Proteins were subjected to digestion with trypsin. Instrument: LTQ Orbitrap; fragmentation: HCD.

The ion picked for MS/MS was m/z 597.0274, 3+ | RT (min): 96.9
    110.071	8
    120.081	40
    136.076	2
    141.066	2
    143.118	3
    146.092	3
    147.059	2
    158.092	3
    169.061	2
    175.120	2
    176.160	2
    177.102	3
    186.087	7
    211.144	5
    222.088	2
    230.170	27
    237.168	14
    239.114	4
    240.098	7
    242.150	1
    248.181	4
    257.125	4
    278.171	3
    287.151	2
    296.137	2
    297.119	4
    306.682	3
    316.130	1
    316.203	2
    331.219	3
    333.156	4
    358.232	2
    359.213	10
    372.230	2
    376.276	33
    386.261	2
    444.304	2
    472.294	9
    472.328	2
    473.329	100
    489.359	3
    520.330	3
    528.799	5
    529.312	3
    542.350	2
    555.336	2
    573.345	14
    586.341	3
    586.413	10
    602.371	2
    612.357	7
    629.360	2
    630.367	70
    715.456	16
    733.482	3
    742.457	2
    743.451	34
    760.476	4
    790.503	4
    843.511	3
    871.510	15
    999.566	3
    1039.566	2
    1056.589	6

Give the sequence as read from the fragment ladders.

The neutral mass of the precursor (m/z 597.0274, 3+) is 1788.060 Da.

y series from the C-terminal end, starting value H2O + H+ (19.018):
y1 376.276: +357.258 = K(+229.16)
y2 473.329: +97.053 = P
y3 586.413: +113.084 = L/I
y4 733.482: +147.069 = F
y5 790.503: +57.021 = G
How far from the last y ion to MH+? 998.56 = residues left unassigned

From the N-terminus, the b series, with one proton (1.007) as its origin:
b1 359.213: +358.206 = E with the terminal +229.16
b2 472.294: +113.081 = L/I
b3 573.345: +101.051 = T
b4 630.367: +57.022 = G
b5 743.451: +113.084 = L/I
b6 871.510: +128.059 = Q
b7 999.566: +128.056 = Q
b8 1056.589: +57.023 = G

The sequence assigned to this spectrum is (tmt)-ELTGIQQGFLPK(tmt), and its computed mass is 1788.055 Da. Telling L from I takes more than these masses.

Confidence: 99%
Matched peaks: imm(F) at 120.081, int QG-28 at 158.092, int QG at 186.087, int LP at 211.144, intact tag at 230.170, y(2)^2 at 237.168, int IQ at 242.150, int QQ at 257.125, a(1) at 331.219, int QGF at 333.156, b(1) at 359.213, y(1) at 376.276, a(2) at 444.304, b(2) at 472.294, y(2) at 473.329, b(3)-18 at 555.336, b(3) at 573.345, y(3) at 586.413, a(4) at 602.371, b(4)-18 at 612.357, b(4) at 630.367, a(5) at 715.456, y(4) at 733.482, b(5) at 743.451, y(5) at 790.503, a(6) at 843.511, b(6) at 871.510, b(7) at 999.566, b(8)-17 at 1039.566, b(8) at 1056.589